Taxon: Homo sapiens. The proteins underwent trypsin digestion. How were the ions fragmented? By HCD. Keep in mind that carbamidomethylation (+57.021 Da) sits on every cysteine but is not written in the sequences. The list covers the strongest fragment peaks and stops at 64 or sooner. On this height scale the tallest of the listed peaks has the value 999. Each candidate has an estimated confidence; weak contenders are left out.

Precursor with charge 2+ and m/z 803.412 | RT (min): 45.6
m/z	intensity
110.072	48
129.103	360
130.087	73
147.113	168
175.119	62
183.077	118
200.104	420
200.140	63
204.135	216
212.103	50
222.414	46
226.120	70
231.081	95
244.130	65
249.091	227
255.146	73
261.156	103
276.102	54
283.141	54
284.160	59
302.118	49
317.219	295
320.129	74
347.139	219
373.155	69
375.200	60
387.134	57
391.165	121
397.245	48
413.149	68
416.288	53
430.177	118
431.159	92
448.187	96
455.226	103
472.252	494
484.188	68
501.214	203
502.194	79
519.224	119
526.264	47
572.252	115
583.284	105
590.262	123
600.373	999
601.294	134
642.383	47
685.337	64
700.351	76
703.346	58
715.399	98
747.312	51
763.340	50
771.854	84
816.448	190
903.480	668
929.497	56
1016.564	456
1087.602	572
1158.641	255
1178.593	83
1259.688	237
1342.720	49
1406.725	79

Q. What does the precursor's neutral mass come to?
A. 1604.809 Da, obtained as 2 × (m/z − 1.00728).

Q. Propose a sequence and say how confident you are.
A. AQM(ox)TAALSTDPSVLGK (0.99)

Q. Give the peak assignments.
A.
129.103  y1-H2O+
130.087  y1-NH3+
147.113  y1+
183.077  b2-NH3+
200.104  b2+
204.135  y2+
226.120  int(TAA-H2O)
231.081  int(M(ox)T-H2O)
244.130  int(TAA)
249.091  int(M(ox)T)
276.102  int(QM(ox))
283.141  b3-CH4SO+
284.160  int(PSV)
302.118  int(M(ox)TA-H2O)
317.219  y3+
320.129  int(M(ox)TA)
347.139  b3+
391.165  int(M(ox)TAA)
397.245  int(PSVL)
416.288  y4+
430.177  b4-H2O+
431.159  b4-NH3+
448.187  b4+
455.226  b5-CH4SO+
501.214  b5-H2O+
502.194  b5-NH3+
519.224  b5+
526.264  b6-CH4SO+
572.252  b6-H2O+
590.262  b6+
600.373  y6+
685.337  b7-H2O+
703.346  b7+
715.399  y7+
816.448  y8+
903.480  y9+
1016.564  y10+
1087.602  y11+
1158.641  y12+
1259.688  y13+
1342.720  y14-CH4SO+
1406.725  y14+

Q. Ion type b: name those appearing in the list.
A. b2, b3, b4, b5, b6 and b7.

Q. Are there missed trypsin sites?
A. None were missed.